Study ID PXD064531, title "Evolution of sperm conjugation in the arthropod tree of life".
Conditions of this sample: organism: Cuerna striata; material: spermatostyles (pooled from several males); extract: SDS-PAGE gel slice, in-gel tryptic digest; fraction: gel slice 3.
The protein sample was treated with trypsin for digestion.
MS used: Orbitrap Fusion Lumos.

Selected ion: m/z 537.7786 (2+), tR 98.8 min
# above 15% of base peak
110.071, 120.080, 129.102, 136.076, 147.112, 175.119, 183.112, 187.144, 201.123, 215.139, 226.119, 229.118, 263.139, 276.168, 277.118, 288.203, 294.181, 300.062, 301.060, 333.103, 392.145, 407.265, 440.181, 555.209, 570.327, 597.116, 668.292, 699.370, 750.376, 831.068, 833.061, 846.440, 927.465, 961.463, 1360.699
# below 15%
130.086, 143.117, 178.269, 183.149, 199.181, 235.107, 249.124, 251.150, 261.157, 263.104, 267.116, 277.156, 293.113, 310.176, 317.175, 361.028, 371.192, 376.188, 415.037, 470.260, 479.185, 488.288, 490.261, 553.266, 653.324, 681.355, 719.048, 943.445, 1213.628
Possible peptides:
#1 IDFEYLFK 99%
Modifications: none
Calculated mass: 1073.5433 Da
Share of listed intensity explained: 56%
Bonds covered: 7 of 7
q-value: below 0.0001
From protein: cAMP-dependent protein kinase (g.17449, A0A1B6FWJ8)
Neutral mass: 1073.543 Da
Residues the ladder does not order: none
Peak identities: 147.112 (y1), 294.181 (y2), 407.265 (y3), 570.327 (y4), 699.370 (y5), 846.440 (y6), 961.463 (y7), 229.118 (b2), 376.188 (b3), 668.292 (b5), 129.102 (y1-H2O), 130.086 (y1-NH3), 276.168 (y2-H2O), 277.156 (y2-NH3), 681.355 (y5-H2O), 201.123 (a2), 235.107 (internal DF-CO), 249.124 (internal FE-CO), 263.104 (internal DF), 277.118 (internal FE), 293.113 (internal EY), 392.145 (internal DFE), 440.181 (internal FEY), 553.266 (internal FEYL), 555.209 (internal DFEY), 120.080 (imm(F)), 136.076 (imm(Y))